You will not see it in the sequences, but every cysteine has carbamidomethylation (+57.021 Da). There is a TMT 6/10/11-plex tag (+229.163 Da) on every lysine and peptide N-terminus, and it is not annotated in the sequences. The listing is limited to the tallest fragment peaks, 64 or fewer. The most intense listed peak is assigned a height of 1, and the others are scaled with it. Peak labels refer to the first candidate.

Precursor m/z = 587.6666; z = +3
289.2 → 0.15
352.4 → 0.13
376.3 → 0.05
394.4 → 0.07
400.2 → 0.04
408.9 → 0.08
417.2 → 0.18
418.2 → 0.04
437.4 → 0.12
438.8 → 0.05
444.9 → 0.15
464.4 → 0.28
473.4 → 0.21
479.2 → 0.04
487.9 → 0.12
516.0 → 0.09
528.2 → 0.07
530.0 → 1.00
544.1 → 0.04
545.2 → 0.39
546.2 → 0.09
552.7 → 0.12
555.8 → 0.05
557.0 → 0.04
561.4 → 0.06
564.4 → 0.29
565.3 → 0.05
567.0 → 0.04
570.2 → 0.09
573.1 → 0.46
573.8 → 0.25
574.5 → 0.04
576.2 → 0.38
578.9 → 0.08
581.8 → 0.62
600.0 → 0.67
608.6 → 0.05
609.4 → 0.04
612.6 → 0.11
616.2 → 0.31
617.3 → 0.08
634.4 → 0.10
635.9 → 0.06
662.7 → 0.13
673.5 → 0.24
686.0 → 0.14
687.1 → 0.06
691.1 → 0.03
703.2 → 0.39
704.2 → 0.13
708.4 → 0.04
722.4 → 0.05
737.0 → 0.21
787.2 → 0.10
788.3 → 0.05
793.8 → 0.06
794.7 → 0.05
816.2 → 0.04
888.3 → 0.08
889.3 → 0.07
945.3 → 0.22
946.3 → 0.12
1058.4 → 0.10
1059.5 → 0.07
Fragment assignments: y2 +NR (289.2), y3 +Q (417.2), y4 +Q (545.2), y5 +A (616.2), y6 +S (703.2), y6^2 (352.4), y7^2 +I (408.9), y8^2 +G (437.4), y9^2 +T (487.9), b2 +W[+31.9898]L (561.4), b4 +LL (787.2), b5 +T (888.3), b5^2 (444.9), b6 +G (945.3), b6^2 (473.4), b7 +I (1058.4), b7^2 (530.0), b8^2 +S (573.1), b11^2 +AQQ (737.0), y4-NH3 (528.2), b6-H2O^2 (464.4), b8-H2O^2 (564.4), b9-H2O^2 (600.0), p-H2O^3 (581.8), y3 13C (418.2), y4 13C (546.2), y5 13C (617.3), y6 13C (704.2), b4 13C (788.3), b6 13C (946.3), b7 13C (1059.5)
ID: W[+31.9898]LLLTGISAQQNR
Conf.: 85%
Mods: dioxidation on W1; Chemical formula: C75[13C]4H130N21[15N]O23; Share of listed intensity explained: 71%; Neutral mass: 1759.978 Da; Order taken from the database: W1-L2, N12-R13

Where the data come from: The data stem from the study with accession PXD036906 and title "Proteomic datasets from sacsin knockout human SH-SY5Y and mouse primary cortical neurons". Sample source (organism): Mus musculus. The protease used was trypsin. The spectra were recorded with CID fragmentation. Fragment tolerance: 0.5 m/z.